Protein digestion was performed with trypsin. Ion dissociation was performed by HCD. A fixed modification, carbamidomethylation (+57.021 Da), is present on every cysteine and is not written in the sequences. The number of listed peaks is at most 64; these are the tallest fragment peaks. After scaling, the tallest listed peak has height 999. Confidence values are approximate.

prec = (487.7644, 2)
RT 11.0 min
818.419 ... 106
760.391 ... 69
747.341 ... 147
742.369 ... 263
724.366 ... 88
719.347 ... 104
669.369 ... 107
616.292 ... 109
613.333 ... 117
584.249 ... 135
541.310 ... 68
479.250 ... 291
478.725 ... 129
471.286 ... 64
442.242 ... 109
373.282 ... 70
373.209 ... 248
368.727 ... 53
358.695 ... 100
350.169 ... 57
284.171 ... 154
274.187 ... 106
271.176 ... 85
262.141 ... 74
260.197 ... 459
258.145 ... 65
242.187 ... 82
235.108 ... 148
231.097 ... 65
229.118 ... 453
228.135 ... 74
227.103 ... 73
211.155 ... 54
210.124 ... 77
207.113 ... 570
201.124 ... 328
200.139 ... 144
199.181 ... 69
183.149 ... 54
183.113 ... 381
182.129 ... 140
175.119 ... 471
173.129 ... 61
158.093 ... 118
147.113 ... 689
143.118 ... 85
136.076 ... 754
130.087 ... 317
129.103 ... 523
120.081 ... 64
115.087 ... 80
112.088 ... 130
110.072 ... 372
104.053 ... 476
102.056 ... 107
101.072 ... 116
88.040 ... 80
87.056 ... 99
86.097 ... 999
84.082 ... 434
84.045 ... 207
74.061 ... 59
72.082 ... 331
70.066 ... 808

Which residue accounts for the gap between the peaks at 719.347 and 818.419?
Gap of 99.072 observed, consistent with residue mass 99.068 for valine (V).

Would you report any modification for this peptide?
No, nothing to report.

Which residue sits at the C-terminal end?
R, arginine.

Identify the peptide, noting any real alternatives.
1. RVGEVQMR - secure

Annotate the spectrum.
{"Imm-V": 72.08, "Imm-E-18": 84.05, "Imm-Q": 101.07, "Imm-E": 102.06, "Imm-M": 104.05, "Imm-R-17": 112.09, "y1-17": 158.09, "y1": 175.12, "b4": 442.24, "precursor-17(2+)": 479.25, "b5": 541.31, "b6": 669.37, "y6": 719.35, "y7": 818.42}